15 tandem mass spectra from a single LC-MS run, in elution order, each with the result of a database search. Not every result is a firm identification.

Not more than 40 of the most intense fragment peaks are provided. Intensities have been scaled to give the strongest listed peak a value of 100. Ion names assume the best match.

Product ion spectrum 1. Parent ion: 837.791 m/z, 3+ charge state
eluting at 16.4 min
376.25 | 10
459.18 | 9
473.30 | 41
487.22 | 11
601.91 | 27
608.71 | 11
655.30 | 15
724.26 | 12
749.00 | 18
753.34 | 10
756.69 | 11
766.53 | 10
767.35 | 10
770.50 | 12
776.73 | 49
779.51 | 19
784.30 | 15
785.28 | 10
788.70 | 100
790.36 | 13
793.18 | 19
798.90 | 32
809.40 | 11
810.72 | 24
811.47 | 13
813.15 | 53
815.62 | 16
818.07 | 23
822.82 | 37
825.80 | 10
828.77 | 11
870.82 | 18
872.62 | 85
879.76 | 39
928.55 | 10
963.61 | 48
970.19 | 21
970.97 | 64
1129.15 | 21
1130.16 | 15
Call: no reliable match

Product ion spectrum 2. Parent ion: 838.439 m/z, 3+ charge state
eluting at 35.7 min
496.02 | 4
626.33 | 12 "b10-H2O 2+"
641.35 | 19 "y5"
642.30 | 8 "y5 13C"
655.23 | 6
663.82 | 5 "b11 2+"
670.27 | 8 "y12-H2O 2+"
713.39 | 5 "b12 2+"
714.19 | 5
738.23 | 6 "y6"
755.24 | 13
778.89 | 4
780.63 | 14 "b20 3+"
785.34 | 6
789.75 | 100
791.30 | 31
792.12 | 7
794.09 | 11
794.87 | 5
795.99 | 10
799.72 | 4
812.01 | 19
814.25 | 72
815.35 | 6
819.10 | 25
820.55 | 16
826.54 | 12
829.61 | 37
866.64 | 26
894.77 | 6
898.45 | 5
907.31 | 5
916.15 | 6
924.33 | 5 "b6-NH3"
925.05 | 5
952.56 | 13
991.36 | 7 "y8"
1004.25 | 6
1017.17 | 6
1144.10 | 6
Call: [TMT6plex]-VRTPEEASGLGVPPRPPTS[Phospho]TR (confidence 30%) / [TMT6plex]-VRTPEEASGLGVPPRPPTST[Phospho]R (confidence 15%) / [TMT6plex]-VRTPEEASGLGVPPRPPT[Phospho]STR (confidence 15%) / [TMT6plex]-VRT[Phospho]PEEASGLGVPPRPPTSTR (confidence 10%)
The peaks do not settle the modification site.

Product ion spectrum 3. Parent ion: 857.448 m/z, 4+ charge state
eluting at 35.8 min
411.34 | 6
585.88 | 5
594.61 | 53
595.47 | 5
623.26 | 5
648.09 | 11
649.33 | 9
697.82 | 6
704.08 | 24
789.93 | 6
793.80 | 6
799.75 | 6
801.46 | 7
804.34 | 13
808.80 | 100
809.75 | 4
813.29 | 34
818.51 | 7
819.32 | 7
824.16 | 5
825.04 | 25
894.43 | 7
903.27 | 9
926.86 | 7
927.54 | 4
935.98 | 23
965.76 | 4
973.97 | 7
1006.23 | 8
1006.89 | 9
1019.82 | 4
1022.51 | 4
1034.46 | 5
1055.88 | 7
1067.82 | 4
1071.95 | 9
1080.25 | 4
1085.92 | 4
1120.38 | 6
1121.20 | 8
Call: no reliable match

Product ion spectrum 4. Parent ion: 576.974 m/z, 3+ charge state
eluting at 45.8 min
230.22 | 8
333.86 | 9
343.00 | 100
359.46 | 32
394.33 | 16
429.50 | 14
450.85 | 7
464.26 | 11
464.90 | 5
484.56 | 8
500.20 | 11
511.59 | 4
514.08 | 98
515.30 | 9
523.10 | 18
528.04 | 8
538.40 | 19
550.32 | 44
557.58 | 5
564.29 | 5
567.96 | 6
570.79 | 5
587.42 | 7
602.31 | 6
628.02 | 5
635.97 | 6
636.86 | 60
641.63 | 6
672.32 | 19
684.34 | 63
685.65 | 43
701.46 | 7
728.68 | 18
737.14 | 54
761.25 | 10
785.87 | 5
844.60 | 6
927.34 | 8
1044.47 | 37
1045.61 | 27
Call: unidentified

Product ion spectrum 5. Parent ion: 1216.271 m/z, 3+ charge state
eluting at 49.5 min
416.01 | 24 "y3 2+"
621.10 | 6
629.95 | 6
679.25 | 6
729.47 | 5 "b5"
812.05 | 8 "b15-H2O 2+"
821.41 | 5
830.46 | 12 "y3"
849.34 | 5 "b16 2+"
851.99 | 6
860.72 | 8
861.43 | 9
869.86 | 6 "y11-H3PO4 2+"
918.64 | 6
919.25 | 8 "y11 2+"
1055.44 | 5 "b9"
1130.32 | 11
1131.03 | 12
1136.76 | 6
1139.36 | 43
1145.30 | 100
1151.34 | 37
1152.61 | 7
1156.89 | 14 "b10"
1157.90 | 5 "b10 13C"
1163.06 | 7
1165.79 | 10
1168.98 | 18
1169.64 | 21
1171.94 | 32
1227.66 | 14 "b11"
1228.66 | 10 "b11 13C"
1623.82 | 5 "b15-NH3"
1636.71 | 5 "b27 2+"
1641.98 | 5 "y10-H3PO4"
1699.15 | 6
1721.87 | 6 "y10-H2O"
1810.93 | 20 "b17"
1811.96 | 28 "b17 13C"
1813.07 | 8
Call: [TMT6plex]-TLSPTPASATAPTSQGIPTSDEES[Phospho]T[Phospho]PK[TMT6plex]K[TMT6plex] (confidence 30%) / [TMT6plex]-TLSPTPASATAPTSQGIPTS[Phospho]DEEST[Phospho]PK[TMT6plex]K[TMT6plex] (confidence 20%) / [TMT6plex]-TLSPTPASATAPTSQGIPT[Phospho]SDEEST[Phospho]PK[TMT6plex]K[TMT6plex] (confidence 15%) / [TMT6plex]-TLSPTPASATAPTSQGIPT[Phospho]S[Phospho]DEESTPK[TMT6plex]K[TMT6plex] (confidence 10%)
The peaks do not settle the modification site.

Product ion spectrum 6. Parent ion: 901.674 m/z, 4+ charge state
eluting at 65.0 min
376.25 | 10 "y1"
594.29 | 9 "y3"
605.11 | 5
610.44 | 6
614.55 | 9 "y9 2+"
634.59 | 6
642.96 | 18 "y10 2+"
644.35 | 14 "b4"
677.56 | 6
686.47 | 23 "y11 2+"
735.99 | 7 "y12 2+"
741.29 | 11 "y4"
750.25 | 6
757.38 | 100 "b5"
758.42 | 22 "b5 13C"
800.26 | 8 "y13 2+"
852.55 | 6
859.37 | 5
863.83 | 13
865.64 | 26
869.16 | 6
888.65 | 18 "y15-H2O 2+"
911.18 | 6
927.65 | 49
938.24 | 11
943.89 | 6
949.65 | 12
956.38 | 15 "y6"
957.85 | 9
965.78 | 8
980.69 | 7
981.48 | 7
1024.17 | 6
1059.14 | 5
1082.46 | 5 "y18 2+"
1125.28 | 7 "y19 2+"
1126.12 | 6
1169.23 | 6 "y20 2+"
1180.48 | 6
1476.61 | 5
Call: [TMT6plex]-DSLVLPPTQSSSDSS[Phospho]PPEVSGPSSSQM[Oxidation]SMK[TMT6plex] (confidence 55%) / [TMT6plex]-DSLVLPPTQSSSDS[Phospho]SPPEVSGPSSSQMSM[Oxidation]K[TMT6plex] (confidence 10%) / [TMT6plex]-DSLVLPPTQSSSDS[Phospho]SPPEVSGPSSSQM[Oxidation]SMK[TMT6plex] (confidence 10%) / [TMT6plex]-DSLVLPPTQSSSDSSPPEVS[Phospho]GPSSSQM[Oxidation]SMK[TMT6plex] (confidence 5%)
The peaks do not settle the modification site.

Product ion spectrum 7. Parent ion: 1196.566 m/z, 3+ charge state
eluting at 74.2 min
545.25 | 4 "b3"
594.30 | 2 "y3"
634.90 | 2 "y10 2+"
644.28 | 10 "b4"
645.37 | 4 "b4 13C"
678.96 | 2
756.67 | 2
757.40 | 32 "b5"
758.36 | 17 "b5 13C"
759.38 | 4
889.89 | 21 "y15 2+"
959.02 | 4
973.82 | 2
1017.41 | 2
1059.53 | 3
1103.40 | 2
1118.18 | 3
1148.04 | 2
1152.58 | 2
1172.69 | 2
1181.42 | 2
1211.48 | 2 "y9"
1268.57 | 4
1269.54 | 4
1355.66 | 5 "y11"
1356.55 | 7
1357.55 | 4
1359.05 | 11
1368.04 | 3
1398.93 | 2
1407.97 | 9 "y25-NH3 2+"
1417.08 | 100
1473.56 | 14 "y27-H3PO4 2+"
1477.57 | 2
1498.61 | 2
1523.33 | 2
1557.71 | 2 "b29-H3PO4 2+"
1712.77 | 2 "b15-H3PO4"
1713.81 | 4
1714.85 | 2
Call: [TMT6plex]-DSLVLPPTQSSSDSS[Phospho]PPEVSGPSSSQMSMK[TMT6plex] (confidence 35%) / [TMT6plex]-DSLVLPPTQS[Phospho]SSDSSPPEVSGPSSSQMSMK[TMT6plex] (confidence 15%) / [TMT6plex]-DSLVLPPTQSS[Phospho]SDSSPPEVSGPSSSQMSMK[TMT6plex] (confidence 10%) / [TMT6plex]-DSLVLPPTQSSS[Phospho]DSSPPEVSGPSSSQMSMK[TMT6plex] (confidence 10%)
The peaks do not settle the modification site.

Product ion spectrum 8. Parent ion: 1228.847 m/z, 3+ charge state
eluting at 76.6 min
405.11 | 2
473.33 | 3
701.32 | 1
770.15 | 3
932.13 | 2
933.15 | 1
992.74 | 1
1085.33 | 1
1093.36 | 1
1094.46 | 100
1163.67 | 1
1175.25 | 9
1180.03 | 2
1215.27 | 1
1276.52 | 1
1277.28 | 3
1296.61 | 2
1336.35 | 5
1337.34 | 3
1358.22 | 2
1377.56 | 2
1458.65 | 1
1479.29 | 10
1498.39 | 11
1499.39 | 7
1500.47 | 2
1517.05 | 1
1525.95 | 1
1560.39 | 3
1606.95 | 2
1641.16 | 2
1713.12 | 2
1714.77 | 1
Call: no reliable match

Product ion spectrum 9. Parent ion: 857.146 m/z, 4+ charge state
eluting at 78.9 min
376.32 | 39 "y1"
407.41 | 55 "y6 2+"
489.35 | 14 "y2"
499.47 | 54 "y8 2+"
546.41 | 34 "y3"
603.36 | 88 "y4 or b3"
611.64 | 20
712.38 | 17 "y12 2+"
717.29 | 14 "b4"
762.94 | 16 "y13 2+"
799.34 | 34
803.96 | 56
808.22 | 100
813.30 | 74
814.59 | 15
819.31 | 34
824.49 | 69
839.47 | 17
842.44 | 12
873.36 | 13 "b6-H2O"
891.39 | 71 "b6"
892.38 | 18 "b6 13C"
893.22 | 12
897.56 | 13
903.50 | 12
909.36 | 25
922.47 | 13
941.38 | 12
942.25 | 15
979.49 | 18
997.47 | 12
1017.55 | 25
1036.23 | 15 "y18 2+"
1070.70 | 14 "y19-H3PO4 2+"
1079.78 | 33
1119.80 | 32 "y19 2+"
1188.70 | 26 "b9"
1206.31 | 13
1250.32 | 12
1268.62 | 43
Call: [TMT6plex]-MQNNSSPSIS[Phospho]PNTSFTSDGS[Phospho]PSPLGGIK[TMT6plex] (confidence 35%) / [TMT6plex]-MQNNSSPSIS[Phospho]PNTSFTS[Phospho]DGSPSPLGGIK[TMT6plex] (confidence 10%) / [TMT6plex]-MQNNSSPSIS[Phospho]PNTS[Phospho]FTSDGSPSPLGGIK[TMT6plex] (confidence 5%) / [TMT6plex]-MQNNSSPSISPNTS[Phospho]FTSDGS[Phospho]PSPLGGIK[TMT6plex] (confidence 5%)
The peaks do not settle the modification site.

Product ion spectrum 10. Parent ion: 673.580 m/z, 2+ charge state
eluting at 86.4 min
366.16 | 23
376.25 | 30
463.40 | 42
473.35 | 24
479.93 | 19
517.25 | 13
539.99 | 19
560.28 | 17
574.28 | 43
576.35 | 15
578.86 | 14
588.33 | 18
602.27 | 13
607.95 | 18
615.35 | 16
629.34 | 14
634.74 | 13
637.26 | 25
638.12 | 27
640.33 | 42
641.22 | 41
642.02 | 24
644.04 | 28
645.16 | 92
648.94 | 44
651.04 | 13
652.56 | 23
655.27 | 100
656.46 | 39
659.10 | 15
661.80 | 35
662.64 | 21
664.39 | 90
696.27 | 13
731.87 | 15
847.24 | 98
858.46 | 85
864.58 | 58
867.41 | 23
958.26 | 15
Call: none found

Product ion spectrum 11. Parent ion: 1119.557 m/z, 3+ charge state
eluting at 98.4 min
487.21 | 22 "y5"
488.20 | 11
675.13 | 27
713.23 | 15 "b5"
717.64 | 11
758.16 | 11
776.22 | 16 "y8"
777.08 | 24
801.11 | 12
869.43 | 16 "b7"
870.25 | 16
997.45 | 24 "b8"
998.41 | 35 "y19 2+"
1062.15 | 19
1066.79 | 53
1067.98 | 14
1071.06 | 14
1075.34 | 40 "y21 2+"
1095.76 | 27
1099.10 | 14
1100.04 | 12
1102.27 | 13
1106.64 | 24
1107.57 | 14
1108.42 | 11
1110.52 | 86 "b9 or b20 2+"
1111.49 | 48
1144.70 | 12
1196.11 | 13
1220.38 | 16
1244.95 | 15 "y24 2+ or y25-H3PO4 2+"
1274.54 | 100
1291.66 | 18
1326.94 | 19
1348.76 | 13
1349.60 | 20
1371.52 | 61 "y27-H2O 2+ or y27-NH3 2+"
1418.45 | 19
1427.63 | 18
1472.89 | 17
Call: [TMT6plex]-VVLGDGVQLPPGDYSTT[Phospho]PGGTLFSTTPGGTR (confidence 50%) / [TMT6plex]-VVLGDGVQLPPGDYS[Phospho]TTPGGTLFSTTPGGTR (confidence 15%) / [TMT6plex]-VVLGDGVQLPPGDYST[Phospho]TPGGTLFSTTPGGTR (confidence 10%)
The peaks do not settle the modification site.

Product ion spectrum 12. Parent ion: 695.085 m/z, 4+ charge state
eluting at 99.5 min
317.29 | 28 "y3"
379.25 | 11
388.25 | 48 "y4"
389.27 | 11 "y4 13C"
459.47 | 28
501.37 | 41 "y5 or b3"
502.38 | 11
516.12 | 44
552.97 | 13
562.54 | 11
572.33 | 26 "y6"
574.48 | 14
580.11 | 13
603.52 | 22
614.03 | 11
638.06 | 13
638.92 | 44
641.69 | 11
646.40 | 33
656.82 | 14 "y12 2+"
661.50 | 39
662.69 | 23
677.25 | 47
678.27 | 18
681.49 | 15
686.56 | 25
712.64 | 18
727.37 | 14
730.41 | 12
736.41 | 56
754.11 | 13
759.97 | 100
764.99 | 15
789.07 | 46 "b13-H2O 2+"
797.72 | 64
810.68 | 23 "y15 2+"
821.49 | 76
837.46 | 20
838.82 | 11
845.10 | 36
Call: [TMT6plex]-LSAITMALQYGSES[Phospho]EEDAALAAAR (confidence 50%) / [TMT6plex]-LSAITMALQYGS[Phospho]ESEEDAALAAAR (confidence 25%) / [TMT6plex]-LSAITMALQY[Phospho]GSESEEDAALAAAR (confidence 10%)
The peaks do not settle the modification site.
From protein: Protein polybromo-1 (PBRM1, Q86U86)

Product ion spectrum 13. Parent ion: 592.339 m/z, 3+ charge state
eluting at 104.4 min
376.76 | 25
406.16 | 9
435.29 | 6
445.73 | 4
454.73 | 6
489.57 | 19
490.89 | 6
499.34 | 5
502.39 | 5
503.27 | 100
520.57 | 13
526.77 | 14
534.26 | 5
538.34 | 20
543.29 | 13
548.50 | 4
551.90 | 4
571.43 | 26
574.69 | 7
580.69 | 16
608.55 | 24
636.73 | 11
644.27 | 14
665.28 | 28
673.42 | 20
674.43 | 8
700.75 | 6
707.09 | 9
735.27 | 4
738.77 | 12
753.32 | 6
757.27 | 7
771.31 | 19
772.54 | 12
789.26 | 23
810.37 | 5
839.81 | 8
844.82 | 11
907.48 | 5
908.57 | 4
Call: unassigned

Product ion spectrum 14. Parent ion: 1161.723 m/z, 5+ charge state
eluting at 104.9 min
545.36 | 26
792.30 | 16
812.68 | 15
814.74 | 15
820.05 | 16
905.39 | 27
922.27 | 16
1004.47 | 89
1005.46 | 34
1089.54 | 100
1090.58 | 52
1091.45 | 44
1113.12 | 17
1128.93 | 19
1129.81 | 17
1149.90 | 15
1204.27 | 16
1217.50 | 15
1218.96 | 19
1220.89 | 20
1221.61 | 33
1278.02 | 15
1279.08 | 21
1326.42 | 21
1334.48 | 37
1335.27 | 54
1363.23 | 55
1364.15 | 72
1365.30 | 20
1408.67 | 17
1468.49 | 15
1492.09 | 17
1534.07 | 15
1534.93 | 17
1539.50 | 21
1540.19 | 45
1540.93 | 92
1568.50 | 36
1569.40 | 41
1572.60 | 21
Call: unknown

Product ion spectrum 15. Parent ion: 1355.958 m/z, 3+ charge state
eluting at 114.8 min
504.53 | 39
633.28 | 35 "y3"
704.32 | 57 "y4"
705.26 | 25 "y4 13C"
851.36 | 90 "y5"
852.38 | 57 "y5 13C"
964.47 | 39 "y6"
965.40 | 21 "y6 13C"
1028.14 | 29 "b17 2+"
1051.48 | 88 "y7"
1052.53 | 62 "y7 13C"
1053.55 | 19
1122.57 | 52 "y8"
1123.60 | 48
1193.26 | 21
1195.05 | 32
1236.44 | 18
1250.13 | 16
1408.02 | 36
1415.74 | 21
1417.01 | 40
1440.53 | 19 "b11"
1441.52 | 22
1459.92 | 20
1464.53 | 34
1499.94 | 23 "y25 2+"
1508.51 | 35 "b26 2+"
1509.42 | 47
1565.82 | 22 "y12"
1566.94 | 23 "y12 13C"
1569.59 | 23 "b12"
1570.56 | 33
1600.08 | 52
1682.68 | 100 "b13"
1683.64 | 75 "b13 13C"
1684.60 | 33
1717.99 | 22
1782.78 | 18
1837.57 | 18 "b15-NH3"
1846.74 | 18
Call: [TMT6plex]-ALGGEDS[Phospho]ENEEELGDEAMMALDQSLASLFAEQK[TMT6plex] (confidence 90%)
PTMs: a TMT 6/10/11-plex tag on the N-terminus, phosphorylation on S7 and a TMT 6/10/11-plex tag on K33 | Cleavages seen: 12 of 32 | From protein: Myb-binding protein 1A (MYBBP1A, Q9BQG0)

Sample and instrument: Sample species: Homo sapiens. Nuclear/cytosolic fractionation; LysC/trypsin digestion, TMT labelling and pooling, Fe-NTA phosphopeptide enrichment, high-pH reversed-phase fractionation (6 fractions); nanoLC on Accucore150 C18, Orbitrap Fusion Lumos, SPS-MS3 TMT. Conditions of this sample: strain: HEK293T; material: cells; extract: phosphopeptide enrichment (Fe-NTA); fraction: 6. Proteins were subjected to digestion with trypsin. For these measurements the instrument was Orbitrap Fusion Lumos and fragmentation was done by CID. Low-resolution MS/MS; allow 0.5 m/z on fragment masses.